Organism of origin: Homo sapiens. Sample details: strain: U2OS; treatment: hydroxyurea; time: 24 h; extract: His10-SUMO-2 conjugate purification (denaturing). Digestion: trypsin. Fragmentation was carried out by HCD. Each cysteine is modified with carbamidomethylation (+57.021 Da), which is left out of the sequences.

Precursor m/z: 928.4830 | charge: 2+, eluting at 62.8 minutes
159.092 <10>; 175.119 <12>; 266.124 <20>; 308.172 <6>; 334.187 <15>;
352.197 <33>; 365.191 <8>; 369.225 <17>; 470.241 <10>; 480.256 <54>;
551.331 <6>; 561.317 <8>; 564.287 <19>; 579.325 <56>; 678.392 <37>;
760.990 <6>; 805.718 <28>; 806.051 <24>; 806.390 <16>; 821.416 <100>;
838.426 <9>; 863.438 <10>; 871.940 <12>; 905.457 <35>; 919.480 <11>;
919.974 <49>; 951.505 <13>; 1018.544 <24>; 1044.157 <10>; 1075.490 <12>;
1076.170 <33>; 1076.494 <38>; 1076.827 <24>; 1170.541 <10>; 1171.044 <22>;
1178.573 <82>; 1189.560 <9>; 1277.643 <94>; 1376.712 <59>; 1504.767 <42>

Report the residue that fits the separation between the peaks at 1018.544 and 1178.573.
Taking the difference yields 160.029, in agreement with cysteine (C) with carbamidomethylation, residue mass 160.031.

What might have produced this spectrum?
1) LTHQVVCINNINFQR 0.99

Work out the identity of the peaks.
175.119 → y1
266.124 → int(HQ)
334.187 → b3-H2O
352.197 → b3
365.191 → int(HQV)
480.256 → b4
551.331 → a5
561.317 → b5-H2O
564.287 → y4
579.325 → b5
678.392 → b6
821.416 → y13²⁺
838.426 → b7
871.940 → y14²⁺
905.457 → y7
919.480 → precursor-H2O²⁺
919.974 → precursor-NH3²⁺
951.505 → b8
1018.544 → y8
1178.573 → y9
1277.643 → y10
1376.712 → y11
1504.767 → y12

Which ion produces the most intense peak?
The identity of the m/z 821.416 peak is y13²⁺: the last 13 residues (HQVVCINNINFQR), charge 2+.